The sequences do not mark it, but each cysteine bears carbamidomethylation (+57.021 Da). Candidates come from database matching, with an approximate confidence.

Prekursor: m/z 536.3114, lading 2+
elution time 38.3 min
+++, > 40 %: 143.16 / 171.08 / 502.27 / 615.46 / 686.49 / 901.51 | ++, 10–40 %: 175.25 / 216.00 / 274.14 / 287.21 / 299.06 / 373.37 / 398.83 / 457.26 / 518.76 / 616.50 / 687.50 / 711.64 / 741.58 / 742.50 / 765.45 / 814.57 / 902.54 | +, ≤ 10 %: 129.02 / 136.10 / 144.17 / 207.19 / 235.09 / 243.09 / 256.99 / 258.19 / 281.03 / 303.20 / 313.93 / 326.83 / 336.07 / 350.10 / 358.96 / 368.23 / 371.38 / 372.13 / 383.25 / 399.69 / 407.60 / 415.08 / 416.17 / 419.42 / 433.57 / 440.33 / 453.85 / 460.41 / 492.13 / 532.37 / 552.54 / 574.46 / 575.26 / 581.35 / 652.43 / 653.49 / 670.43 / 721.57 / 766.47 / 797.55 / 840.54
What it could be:
1) AVSQAIEVVR 99%
Mods: none; Chemical formula: C46H82N14O15; Mass error: -0.2 ppm; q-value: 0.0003; From protein: Protein translocase subunit SecD (secD, A0A1S1P3C0); Taxon: Methylorubrum extorquens; Observed mass: 1070.608 Da; Residues the ladder does not order: A1-V2
Peak annotations: 686.49 y6, 143.16 a2, 901.51 y8, 502.27 y4, 615.46 y5, 171.08 b2, 902.54 y8 M+1, 814.57 y7, 175.25 y1, 687.50 y6 M+1, 274.14 y2, 457.26 b5, 616.50 y5 M+1, 373.37 y3, 368.23 b4-H2O, 440.33 b5-NH3, 797.55 y7-NH3

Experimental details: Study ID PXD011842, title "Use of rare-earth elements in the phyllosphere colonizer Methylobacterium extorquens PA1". Sampled organism(s): Methylorubrum extorquens PA1. Cells lysed in 8 M urea by sonication, reduced with TCEP, alkylated with iodoacetamide, trypsin-digested, C18-desalted; nanoLC on a 50 cm EASY-Spray C18 column, Orbitrap Fusion DDA top-speed with HCD and ion-trap MS2. Sample conditions: strain: PA1; material: bacterial cells. The proteins had been digested by trypsin. The instrument in this experiment was Orbitrap Fusion; ions were fragmented by HCD. Expect fragment mass errors of up to 0.5 m/z.